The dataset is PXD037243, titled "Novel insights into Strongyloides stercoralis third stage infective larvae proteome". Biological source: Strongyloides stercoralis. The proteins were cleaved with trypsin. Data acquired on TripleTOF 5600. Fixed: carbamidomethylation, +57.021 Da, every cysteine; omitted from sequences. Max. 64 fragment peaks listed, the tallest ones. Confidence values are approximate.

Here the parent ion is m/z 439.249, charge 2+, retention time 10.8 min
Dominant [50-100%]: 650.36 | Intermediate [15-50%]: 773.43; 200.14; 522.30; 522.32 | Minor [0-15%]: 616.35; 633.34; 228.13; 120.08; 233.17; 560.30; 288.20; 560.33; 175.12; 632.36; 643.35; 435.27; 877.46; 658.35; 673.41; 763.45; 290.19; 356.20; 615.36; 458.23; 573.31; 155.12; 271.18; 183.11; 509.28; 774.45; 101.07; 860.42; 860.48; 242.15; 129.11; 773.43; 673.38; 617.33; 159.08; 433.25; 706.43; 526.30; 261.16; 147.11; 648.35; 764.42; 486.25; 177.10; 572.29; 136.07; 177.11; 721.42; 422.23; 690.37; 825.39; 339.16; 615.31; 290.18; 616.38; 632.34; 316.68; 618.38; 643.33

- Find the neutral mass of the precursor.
  876.483 Da, which is the difference m/z − 1.00728 multiplied by 2.

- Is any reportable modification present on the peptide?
  The answer is no.

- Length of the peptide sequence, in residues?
  A total of 7 residues.

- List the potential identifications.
  NLQSFIR (prob. 99%)

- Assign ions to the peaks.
  101.07 [immonium Q], 120.08 [immonium F], 175.12 [y1], 200.14 [a2], 228.13 [b2], 242.15 [internal LQ], 271.18 [y2-NH3], 288.20 [y2], 316.68 [y5-H2O++], 339.16 [b3-NH3], 356.20 [b3], 435.27 [y3], 522.30 [y4], 572.29 [b5-H2O], 632.36 [y5-H2O], 633.34 [y5-NH3], 650.36 [y5], 763.45 [y6]

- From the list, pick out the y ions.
  y1, y2, y3, y4, y5 and y6.

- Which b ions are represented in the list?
  b2 and b3.

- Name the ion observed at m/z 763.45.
  m/z 763.45 is labelled y6, which refers to the last 6 residues (LQSFIR), charge 1+.